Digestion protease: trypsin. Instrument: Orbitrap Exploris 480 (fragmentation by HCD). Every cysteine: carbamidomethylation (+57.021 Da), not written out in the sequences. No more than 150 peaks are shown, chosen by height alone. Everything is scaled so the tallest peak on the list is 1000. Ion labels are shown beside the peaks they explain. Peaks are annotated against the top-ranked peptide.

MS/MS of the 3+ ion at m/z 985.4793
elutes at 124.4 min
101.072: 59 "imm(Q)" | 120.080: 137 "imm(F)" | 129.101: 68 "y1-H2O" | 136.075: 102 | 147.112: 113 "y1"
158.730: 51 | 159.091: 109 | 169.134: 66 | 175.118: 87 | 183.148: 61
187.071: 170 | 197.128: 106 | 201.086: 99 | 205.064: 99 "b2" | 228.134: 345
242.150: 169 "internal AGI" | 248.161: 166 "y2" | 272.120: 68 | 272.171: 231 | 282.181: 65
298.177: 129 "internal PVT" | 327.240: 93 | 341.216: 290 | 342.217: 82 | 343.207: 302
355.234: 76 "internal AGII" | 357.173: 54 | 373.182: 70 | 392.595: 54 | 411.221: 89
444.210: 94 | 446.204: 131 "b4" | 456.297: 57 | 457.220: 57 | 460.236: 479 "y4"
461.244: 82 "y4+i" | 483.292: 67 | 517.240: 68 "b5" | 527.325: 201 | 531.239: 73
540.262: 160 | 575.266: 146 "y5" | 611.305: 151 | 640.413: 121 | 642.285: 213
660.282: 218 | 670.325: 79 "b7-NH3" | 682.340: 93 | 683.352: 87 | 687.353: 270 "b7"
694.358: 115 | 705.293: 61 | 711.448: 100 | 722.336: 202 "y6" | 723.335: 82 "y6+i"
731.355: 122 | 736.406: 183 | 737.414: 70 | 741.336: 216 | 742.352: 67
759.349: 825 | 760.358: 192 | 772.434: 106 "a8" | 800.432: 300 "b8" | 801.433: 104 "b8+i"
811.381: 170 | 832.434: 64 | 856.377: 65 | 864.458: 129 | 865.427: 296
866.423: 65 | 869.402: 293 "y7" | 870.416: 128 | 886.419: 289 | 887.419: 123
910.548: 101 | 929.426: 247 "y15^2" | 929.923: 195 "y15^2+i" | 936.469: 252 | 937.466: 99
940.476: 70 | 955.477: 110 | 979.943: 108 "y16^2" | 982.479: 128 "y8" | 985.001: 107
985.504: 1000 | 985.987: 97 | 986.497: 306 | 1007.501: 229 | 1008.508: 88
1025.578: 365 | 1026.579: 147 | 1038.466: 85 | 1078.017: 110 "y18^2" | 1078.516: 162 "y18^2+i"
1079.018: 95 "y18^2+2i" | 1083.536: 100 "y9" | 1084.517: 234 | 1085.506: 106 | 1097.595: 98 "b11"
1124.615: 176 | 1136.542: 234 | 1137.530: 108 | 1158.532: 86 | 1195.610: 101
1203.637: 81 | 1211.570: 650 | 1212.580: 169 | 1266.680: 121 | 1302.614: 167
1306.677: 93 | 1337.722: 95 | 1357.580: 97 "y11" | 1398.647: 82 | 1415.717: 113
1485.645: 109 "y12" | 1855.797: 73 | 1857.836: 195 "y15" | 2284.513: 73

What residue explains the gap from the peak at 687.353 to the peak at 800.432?
The observed gap, 113.079, agrees with the residue mass of leucine or isoleucine (L/I), 113.084.

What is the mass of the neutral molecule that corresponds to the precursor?
Multiplying (m/z − 1.00728) by 3 gives a neutral mass of 2953.416 Da.

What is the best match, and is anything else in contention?
- GM(+15.99)LQAGIIPVTPFQQNCTIFFDPDTK (90%)
Looks chimeric with: DLGASSEVPVEPALEEAAEG/2 at m/z 985.47, with b5 444.21, b6 531.24, b7 660.28, b8 759.35, y9 886.42, b10 955.48, b11 1084.52, y12 1211.57